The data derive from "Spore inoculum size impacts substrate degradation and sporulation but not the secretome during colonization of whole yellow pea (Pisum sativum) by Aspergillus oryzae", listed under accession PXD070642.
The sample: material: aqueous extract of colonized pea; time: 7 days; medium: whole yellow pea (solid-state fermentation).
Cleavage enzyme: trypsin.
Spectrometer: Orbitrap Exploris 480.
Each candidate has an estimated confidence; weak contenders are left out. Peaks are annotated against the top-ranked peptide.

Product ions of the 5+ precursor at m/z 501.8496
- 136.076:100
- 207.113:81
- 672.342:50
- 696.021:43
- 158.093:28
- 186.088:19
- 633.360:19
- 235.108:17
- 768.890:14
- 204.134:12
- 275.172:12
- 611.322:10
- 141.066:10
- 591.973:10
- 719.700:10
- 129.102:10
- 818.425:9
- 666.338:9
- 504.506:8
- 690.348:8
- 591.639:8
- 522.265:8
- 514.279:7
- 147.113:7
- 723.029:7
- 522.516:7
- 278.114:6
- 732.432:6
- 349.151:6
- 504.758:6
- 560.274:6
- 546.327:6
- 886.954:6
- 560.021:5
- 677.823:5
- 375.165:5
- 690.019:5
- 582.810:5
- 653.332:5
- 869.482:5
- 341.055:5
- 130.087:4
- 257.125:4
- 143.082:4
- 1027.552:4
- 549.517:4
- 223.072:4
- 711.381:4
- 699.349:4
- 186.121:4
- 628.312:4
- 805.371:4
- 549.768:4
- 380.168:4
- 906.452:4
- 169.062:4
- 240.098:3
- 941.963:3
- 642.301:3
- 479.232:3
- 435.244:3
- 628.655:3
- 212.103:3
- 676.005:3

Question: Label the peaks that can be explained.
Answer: 147.113 = y1 +K; 204.134 = y2 +G; 275.172 = y3 +A; 546.327 = y6 +GTI; 633.360 = y7 +S; 732.432 = y8 +V; 869.482 = y9 +H; 435.244 = y9(2+); 1027.552 = y11 +GT; 514.279 = y11(2+); 582.810 = y12(2+) +H; 611.322 = y13(2+) +G; 711.381 = y15(2+) +SI; 768.890 = y16(2+) +D; 818.425 = y17(2+) +V; 886.954 = y18(2+) +H; 591.639 = y18(3+); 653.332 = y20(3+) +GQ; 672.342 = y21(3+) +G; 696.021 = y22(3+) +A; 719.700 = y23(3+) +A; 235.108 = b2 +AY; 349.151 = b3 +N; 129.102 = y1-18; 130.087 = y1-17; 186.121 = y4-17(2+); 207.113 = a2; 143.082 = int(AA); 158.093 = int(NA-28); 186.088 = int(NA); 257.125 = int(NAA); 278.114 = int(YN); 380.168 = int(GGQH); 136.076 = immonium Y; 591.973 = y18(3+) M+1

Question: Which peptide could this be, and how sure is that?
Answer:
  AYNAAGGQHVDSIGHGTHVSGTIAGK (prob. 99%)

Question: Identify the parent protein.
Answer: Alkaline protease 1 (alp1, P12547, Aspergillus oryzae), residues 179 to 204.

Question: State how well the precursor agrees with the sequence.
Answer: The calculated value is m/z 501.8504, and the resulting error is -1.6 ppm.

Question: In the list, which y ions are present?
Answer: y1, y2, y3, y6, y7, y8, y9, y11, y12, y13, y15, y16, y17, y18, y20, y21, y22 and y23.

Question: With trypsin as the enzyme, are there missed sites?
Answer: No site was missed.